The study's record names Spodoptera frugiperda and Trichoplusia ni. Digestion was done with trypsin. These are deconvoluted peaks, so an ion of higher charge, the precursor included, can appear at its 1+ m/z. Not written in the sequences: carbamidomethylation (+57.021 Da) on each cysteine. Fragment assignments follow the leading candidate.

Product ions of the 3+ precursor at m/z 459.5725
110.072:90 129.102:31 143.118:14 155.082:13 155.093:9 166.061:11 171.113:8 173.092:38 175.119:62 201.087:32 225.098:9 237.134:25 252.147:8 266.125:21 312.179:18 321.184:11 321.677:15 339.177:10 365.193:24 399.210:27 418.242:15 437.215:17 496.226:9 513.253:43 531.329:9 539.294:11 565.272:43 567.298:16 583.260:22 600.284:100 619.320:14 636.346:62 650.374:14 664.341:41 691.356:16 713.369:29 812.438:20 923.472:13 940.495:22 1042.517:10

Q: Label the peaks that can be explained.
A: 175.119 -> y_1 | 312.179 -> y_2 | 399.210 -> y_3 | 513.253 -> y_4 | 600.284 -> y_5 | 713.369 -> y_6 | 812.438 -> y_7 | 940.495 -> y_8 | 201.087 -> b_2 | 437.215 -> b_4 | 565.272 -> b_5 | 664.341 -> b_6 | 496.226 -> y_4-NH3 | 583.260 -> y_5-NH3 | 923.472 -> y_8-NH3 | 173.092 -> a_2 | 636.346 -> a_6 | 225.098 -> internal SH | 237.134 -> internal VH | 266.125 -> internal HQ | 365.193 -> internal VHQ | 110.072 -> immonium H

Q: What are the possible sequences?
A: AEVHQVLSNSHR - high

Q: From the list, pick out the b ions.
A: b2, b4, b5 and b6.

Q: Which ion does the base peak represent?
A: The signal at m/z 600.284 is annotated y_5: the last 5 residues (SNSHR), charge 1+.

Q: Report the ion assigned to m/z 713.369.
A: Peak m/z 713.369 -> y_6: the last 6 residues (LSNSHR), charge 1+.

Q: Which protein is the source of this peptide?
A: Plexin domain-containing protein 2 (LOC118268008, A0A9R0EJJ6, Spodoptera frugiperda), residues 218 to 229 (other genes whose proteins hold it: 1).